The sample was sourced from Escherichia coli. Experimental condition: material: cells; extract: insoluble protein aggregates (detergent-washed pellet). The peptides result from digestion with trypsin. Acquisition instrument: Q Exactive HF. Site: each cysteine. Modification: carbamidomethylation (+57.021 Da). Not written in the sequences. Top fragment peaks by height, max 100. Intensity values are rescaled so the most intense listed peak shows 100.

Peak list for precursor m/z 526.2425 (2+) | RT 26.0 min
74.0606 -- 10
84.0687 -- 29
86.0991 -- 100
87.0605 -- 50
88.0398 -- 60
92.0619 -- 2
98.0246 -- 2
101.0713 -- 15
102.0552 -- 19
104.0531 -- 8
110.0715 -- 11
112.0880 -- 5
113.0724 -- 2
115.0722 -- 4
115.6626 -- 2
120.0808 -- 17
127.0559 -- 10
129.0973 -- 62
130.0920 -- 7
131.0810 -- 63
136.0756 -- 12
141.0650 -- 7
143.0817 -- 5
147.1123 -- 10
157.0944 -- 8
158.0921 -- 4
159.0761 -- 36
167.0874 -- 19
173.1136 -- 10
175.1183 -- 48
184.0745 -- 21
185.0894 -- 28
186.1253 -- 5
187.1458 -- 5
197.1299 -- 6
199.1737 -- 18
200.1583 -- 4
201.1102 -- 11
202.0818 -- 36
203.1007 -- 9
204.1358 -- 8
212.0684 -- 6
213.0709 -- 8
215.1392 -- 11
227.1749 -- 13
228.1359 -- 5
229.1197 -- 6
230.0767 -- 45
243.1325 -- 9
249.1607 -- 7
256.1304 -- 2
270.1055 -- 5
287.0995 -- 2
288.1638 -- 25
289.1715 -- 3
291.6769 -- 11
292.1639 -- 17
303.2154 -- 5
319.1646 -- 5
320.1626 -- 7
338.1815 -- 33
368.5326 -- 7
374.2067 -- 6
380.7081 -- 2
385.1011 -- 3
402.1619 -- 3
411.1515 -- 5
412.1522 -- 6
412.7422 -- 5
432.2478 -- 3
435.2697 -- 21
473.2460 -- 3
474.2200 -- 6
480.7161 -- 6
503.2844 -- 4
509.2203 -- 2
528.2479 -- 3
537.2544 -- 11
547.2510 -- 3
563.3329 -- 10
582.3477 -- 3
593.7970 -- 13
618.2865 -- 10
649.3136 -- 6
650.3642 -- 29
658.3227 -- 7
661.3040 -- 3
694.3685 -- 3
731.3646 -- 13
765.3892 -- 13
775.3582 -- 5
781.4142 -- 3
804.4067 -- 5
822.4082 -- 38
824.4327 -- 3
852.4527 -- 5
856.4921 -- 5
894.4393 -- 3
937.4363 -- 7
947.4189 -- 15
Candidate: NDGDSQFIR
Estimated confidence: very high, 99%
PTMs: none | Elemental formula: C43H66N14O17 | Error: -2.5 ppm | Explained intensity: 28% | Bonds covered: 7 of 8 | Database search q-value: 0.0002 | Protein match: RNA polymerase sigma-54 factor (rpoN, P24255) | Location: 312-320 | Precursor neutral mass: 1050.470 Da
Peaks accounted for:
m/z 88.04: imm D
m/z 101.07: imm Q
m/z 112.09: imm R-NH3
m/z 120.08: imm F
m/z 158.09: y1-NH3+
m/z 175.12: y1+
m/z 202.08: a2+
m/z 212.07: b2-H2O+
m/z 230.08: b2+
m/z 287.10: b3+
m/z 385.10: b4-NH3+
m/z 435.27: y3+
m/z 563.33: y4+
m/z 650.36: y5+
m/z 765.39: y6+
m/z 804.41: y7-H2O+
m/z 822.41: y7+
m/z 937.44: y8+